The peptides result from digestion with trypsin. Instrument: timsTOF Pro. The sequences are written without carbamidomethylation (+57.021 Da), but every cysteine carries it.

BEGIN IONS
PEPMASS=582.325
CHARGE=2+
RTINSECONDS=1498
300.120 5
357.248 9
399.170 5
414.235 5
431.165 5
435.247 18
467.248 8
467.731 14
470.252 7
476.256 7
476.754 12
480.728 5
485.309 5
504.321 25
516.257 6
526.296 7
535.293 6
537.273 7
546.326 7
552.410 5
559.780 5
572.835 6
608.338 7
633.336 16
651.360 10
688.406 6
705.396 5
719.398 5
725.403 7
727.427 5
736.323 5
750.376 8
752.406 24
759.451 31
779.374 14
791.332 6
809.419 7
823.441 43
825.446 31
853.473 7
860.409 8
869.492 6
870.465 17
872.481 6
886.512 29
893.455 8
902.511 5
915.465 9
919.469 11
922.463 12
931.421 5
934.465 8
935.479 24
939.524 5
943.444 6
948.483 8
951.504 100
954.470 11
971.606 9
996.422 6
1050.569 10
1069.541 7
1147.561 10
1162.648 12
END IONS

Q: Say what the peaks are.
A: [(357.25, "y3+ +PLK"), (504.32, "y4+ +F"), (651.36, "y5+ +M(ox)"), (752.41, "y6+ +T"), (823.44, "y7+ +A"), (951.50, "y8+ +Q"), (476.26, "y8++"), (1050.57, "y9+ +V"), (688.41, "y6-CH4SO+"), (934.47, "y8-NH3+"), (467.25, "y8-H2O++")]

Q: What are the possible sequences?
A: LVQATM(ox)FPLK (confidence 0.90)